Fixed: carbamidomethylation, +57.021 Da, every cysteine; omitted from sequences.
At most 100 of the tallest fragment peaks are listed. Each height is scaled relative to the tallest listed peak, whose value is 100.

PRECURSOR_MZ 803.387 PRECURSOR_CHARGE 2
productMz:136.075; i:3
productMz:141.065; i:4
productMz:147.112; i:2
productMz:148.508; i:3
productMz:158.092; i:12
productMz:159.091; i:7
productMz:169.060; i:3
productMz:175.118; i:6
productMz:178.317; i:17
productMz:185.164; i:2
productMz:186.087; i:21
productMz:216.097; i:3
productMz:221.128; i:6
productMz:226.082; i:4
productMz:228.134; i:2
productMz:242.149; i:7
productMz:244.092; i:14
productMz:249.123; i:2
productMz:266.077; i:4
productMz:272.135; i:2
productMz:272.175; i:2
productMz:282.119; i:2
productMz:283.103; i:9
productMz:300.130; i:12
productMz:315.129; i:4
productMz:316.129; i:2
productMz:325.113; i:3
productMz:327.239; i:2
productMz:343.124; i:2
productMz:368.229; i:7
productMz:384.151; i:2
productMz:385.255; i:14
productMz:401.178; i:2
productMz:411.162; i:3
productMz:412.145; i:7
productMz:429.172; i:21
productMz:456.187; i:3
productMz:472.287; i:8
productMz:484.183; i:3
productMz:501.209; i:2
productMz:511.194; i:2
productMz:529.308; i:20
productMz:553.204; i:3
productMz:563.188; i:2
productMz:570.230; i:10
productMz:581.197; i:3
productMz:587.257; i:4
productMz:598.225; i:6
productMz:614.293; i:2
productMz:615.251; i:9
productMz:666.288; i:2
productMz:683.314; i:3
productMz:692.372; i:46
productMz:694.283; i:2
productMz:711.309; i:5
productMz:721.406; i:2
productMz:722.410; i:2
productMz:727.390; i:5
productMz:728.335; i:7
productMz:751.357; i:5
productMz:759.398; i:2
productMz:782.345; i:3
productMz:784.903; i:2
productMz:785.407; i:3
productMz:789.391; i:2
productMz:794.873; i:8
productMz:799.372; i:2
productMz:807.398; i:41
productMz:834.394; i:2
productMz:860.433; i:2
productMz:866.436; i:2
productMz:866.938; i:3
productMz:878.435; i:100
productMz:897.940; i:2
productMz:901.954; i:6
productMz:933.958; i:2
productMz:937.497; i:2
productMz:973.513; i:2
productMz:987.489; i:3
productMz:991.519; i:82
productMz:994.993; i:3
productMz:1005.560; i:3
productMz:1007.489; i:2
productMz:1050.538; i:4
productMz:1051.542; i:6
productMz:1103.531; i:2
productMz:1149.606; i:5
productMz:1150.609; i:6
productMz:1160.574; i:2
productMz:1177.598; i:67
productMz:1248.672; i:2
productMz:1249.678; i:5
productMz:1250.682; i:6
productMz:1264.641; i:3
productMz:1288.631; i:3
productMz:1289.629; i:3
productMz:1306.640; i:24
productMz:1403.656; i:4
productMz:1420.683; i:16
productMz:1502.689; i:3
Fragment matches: 175.118 -> y1, 385.255 -> y3, 472.287 -> y4, 529.308 -> y5, 692.372 -> y6, 807.398 -> y7, 878.435 -> y8, 991.519 -> y9, 1177.598 -> y10, 1306.640 -> y11, 1420.683 -> y12, 186.087 -> b2, 300.130 -> b3, 429.172 -> b4, 615.251 -> b5, 728.335 -> b6, 799.372 -> b7, 368.229 -> y3-17, 789.391 -> y7-18, 860.433 -> y8-18, 973.513 -> y9-18, 1160.574 -> y10-17, 1288.631 -> y11-18, 1403.656 -> y12-17, 169.060 -> b2-17, 282.119 -> b3-18, 283.103 -> b3-17, 411.162 -> b4-18, 412.145 -> b4-17, 598.225 -> b5-17, 711.309 -> b6-17, 782.345 -> b7-17, 158.092 -> a2, 272.135 -> a3, 401.178 -> a4, 587.257 -> a5, 794.873 -> parent-17^2, 216.097 -> NE-28 internal, 226.082 -> NE-18 internal, 244.092 -> NE internal, 315.129 -> ANE internal, 316.129 -> EW internal, 501.209 -> ANEW internal, 136.075 -> Y immonium, 159.091 -> W immonium, 1289.629 -> y11-18+i
Interpretation: NANEWLADYGSPLR, 99%
Elemental formula: C71H104N20O23
Bonds covered: 11 of 13
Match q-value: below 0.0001
Residues the ladder does not order: N1-A2, P12-L13

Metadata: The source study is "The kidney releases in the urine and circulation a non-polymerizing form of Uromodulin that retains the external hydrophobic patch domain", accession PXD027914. Immunoprecipitation with anti-THP+EHP antibody; urea denaturation, TCEP reduction, chloroacetamide alkylation, PNGase F deglycosylation, trypsin/LysC or chymotrypsin digestion, C18 cleanup; Orbitrap Fusion Lumos (CID or EThcD) or Exploris 480 with FAIMS. Sample details: organism: Homo sapiens; method: Orbitrap Fusion Lumos, trypsin digest, EThcD. Protease used: trypsin. Fragmented using HCD.